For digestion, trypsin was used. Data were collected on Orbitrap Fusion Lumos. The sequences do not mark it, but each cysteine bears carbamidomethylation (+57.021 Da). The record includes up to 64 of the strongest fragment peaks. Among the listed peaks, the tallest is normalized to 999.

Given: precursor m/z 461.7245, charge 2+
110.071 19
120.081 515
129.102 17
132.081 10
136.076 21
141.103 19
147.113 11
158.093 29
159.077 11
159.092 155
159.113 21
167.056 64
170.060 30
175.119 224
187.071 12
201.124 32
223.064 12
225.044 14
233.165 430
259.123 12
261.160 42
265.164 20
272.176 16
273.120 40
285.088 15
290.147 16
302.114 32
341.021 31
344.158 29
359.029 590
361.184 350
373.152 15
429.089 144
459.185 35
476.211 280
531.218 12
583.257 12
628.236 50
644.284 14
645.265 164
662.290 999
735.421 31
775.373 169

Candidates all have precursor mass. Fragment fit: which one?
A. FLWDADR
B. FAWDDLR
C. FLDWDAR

Final answer: A, FLWDADR. Matches (b and y ions) = 7 for A, 2 for B and 5 for C.

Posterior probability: 99%
Peak identities: y5 at 662.290; immonium F at 120.081; a2 at 233.165; y3 at 361.184; y4 at 476.211; y1 at 175.119; y6 at 775.373; y5-17 at 645.265; immonium W at 159.092; b2 at 261.160; y2-17 at 273.120; y4-17 at 459.185; internal WD at 302.114; y1-17 at 158.093; y3-17 at 344.158; y2 at 290.147; internal WDA at 373.152; y5-18 at 644.284; internal DA at 187.071; internal DA-28 at 159.077